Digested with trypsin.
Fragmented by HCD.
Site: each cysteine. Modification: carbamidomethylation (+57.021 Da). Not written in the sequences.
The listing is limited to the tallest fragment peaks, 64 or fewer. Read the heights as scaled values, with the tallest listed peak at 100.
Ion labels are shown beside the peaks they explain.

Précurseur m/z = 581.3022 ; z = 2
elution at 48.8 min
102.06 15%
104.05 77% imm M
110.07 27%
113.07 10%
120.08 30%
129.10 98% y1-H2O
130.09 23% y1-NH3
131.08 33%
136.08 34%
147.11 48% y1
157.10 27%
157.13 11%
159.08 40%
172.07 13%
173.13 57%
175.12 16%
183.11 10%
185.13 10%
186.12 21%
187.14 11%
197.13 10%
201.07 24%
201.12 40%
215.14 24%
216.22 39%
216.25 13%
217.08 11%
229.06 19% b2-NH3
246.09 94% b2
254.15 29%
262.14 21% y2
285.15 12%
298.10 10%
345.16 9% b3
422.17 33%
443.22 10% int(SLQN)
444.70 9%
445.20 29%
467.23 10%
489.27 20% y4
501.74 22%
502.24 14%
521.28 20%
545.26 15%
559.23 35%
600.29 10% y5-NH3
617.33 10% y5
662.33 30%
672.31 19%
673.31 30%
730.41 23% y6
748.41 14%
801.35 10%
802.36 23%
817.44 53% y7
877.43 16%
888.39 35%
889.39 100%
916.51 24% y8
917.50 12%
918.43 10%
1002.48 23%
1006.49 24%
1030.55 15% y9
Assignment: MNVSLQNIDK 99%
Modifications: none
Chemical formula: C48H84N14O17S
Monoisotopic mass: 1160.5860 Da
Error: +3.3 ppm
Cleavages seen: 8 of 9
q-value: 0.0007
Observed mass: 1160.590 Da